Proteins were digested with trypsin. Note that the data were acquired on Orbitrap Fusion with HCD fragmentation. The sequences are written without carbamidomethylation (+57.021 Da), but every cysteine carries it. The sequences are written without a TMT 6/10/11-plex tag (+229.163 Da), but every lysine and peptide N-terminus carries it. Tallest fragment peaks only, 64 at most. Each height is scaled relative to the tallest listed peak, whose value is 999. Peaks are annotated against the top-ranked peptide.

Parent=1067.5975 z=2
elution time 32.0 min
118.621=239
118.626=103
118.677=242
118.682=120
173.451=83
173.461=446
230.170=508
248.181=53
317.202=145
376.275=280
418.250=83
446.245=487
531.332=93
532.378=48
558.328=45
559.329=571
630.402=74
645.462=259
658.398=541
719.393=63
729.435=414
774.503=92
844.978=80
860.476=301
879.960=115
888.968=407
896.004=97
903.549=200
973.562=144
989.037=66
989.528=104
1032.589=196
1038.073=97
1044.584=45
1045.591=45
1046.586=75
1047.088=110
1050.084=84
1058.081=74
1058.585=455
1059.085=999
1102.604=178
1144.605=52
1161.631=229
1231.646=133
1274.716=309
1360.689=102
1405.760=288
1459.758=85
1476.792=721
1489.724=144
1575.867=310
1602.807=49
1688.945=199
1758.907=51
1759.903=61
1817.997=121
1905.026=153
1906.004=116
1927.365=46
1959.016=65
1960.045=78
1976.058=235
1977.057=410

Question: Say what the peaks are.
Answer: 1059.085: prec-NH3^2+; 1476.792: y10; 559.329: b3; 658.398: b4; 230.170: tag ion; 446.245: b2; 1058.585: prec-H2O^2+; 729.435: b5; 1575.867: y11; 1274.716: y8; 860.476: b6; 1405.760: y9; 376.275: y1; 645.462: y3; 1161.631: y7; 903.549: y5; 1688.945: y12; 1032.589: y6; 1102.604: b8; 317.202: b1; 1489.724: b11; 973.562: b7; 1231.646: b9; 1817.997: y13; 879.960: b13^2+; 1360.689: b10; 531.332: a3; 774.503: y4; 1459.758: y10-NH3; 418.250: a2; 844.978: y12^2+; 630.402: a4; 1759.903: b13 iso1; 1144.605: y7-NH3; 1758.907: b13; 1602.807: b12; 532.378: y2

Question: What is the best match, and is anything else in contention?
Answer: SELVAMLEEEELRK
Certainty: 99%
Close rivals: none found